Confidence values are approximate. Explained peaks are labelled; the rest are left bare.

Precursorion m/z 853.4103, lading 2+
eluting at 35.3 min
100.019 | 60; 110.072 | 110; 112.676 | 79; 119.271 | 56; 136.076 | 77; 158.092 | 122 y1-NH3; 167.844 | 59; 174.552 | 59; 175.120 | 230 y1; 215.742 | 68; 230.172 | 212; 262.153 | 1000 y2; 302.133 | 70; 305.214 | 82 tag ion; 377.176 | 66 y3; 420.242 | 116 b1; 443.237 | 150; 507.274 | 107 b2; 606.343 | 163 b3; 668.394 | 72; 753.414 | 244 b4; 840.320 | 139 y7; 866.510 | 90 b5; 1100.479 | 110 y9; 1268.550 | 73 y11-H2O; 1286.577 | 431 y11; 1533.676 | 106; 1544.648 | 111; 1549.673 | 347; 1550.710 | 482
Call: (tmtpro)-DSVFLSC(cam)SEDSR
Certainty: 99%
Other candidates: none close
Mods: a TMTpro tag on the N-terminus and carbamidomethylation on C7
Molecular formula: C64[13C]7H113N17[15N]2O27S
Theoretical neutral mass: 1704.7950 Da
Bonds covered: 8 of 11
From protein: Methylosome protein WDR77 (Wdr77, Q99J09)
Position in protein: 180-191
Measured neutral mass: 1704.806 Da
Order taken from the database: S6-E9

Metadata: Sample species: Mus musculus. Experimental condition: material: medial prefrontal cortex. Proteolysis was carried out with trypsin. The instrument in this experiment was Orbitrap Fusion Lumos.